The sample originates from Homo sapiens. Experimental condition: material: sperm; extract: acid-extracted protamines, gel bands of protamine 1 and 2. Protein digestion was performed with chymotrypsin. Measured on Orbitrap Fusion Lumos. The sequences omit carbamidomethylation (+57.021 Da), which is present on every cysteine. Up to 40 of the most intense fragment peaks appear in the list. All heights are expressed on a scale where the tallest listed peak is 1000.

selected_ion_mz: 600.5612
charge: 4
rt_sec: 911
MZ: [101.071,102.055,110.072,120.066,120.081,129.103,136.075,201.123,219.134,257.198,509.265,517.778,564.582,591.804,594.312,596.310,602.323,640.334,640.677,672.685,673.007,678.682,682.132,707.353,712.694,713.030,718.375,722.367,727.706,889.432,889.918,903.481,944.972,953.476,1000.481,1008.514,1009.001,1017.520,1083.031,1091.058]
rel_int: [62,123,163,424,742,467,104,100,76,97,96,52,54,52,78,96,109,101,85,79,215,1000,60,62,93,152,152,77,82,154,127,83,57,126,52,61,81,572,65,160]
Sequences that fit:
* KKKYEDEINKRTAAENDFVT	0.90
Modified residues: none | Molecular formula: C104H167N29O36 | Calculated monoisotopic mass: 2398.2129 Da | Explained intensity: 69% | Backbone bonds with an ion: 7 of 19 | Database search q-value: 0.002 | From protein: Keratin, type II cytoskeletal 2 epidermal (KRT2, P35908) | Protein positions: 265-284 | Organism: Homo sapiens | Precursor neutral mass: 2398.216 Da
Explained peaks:
120.066: y1 +T
219.134: y2 +V
257.198: b2 +KK
129.103: b2 2+
517.778: b8 2+
602.323: b15 3+
640.334: b16 3+ +N
1017.520: b17 2+ +D
678.682: b17 3+
1091.058: b18 2+ +F
727.706: b18 3+
102.055: y1-H2O
201.123: y2-H2O
509.265: b8-NH3 2+
1008.514: b17-H2O 2+
1009.001: b17-NH3 2+
596.310: p-NH3 4+
120.081: immonium F
136.075: immonium Y